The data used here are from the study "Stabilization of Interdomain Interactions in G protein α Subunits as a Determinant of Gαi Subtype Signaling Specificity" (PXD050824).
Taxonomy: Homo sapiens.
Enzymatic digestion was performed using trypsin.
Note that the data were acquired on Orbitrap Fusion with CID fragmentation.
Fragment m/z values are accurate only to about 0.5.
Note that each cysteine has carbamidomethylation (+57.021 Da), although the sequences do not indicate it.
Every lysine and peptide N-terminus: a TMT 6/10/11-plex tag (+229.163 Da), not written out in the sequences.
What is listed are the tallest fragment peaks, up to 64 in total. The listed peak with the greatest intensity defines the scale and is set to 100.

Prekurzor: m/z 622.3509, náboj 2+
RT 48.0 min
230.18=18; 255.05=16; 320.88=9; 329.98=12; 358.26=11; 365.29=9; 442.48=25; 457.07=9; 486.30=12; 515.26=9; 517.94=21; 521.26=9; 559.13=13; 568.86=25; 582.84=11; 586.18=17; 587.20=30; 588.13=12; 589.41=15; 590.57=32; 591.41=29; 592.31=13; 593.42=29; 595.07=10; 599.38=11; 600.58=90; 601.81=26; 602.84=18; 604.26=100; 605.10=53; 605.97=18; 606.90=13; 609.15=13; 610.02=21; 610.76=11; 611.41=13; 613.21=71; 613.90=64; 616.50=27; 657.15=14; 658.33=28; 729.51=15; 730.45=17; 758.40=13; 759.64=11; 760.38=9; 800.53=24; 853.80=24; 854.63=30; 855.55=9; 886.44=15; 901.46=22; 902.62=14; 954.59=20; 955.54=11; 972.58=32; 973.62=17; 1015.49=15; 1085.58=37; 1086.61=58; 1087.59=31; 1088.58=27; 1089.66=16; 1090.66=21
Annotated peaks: 515.26 = y5, 586.18 = y6, 657.15 = y7, 758.40 = y8, 886.44 = y9, 358.26 = b2, 486.30 = b3, 587.20 = b4, 658.33 = b5, 729.51 = b6, 800.53 = b7, 901.46 = b8, 972.58 = b9, 954.59 = b9-H2O, 613.21 = prec-H2O^2+, 588.13 = b4 iso1, 902.62 = b8 iso1, 955.54 = b9-H2O iso1, 973.62 = b9 iso1
Assignment: GAQTAAATAPR - near certain, 99%
Modified residues: only the fixed ones; Molecular formula: C49[13C]4H91N16[15N]O17; Mass error: -0.9 ppm; Intensity explained: 26%; Cleavages seen: 8 of 10; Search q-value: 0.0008; Precursor neutral mass: 1242.687 Da